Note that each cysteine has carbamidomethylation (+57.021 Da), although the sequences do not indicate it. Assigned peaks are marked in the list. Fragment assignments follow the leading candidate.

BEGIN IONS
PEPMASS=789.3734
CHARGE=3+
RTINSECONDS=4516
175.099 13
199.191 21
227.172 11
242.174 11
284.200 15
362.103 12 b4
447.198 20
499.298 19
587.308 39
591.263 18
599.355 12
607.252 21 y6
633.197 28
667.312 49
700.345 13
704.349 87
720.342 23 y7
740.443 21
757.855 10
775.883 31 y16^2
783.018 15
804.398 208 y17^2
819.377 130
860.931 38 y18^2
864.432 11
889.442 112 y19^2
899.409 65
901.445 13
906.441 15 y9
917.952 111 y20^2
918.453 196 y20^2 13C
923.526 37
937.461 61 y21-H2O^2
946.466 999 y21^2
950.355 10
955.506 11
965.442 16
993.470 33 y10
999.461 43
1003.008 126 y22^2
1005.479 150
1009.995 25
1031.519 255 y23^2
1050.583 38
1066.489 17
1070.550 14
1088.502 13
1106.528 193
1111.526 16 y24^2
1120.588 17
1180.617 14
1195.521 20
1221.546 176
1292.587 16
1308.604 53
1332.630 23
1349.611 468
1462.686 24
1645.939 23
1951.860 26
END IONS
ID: GSCGIGGGIGGGSSRISSVLAGGSCR
Conf.: 0.99
PTMs: only the fixed ones
Molecular formula: C92H160N34O35S2
Error: -10.3 ppm
Intensity explained: 52%
Bond coverage: 13 of 25
Precursor neutral mass: 2365.098 Da

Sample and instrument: Organism: Homo sapiens. Experimental condition: material: skin tissue, formalin-fixed paraffin-embedded, laser-capture microdissected; clinical group: cutaneous squamous cell carcinoma tumor. The peptides result from digestion with trypsin. Mass spectrometer used: LTQ Orbitrap.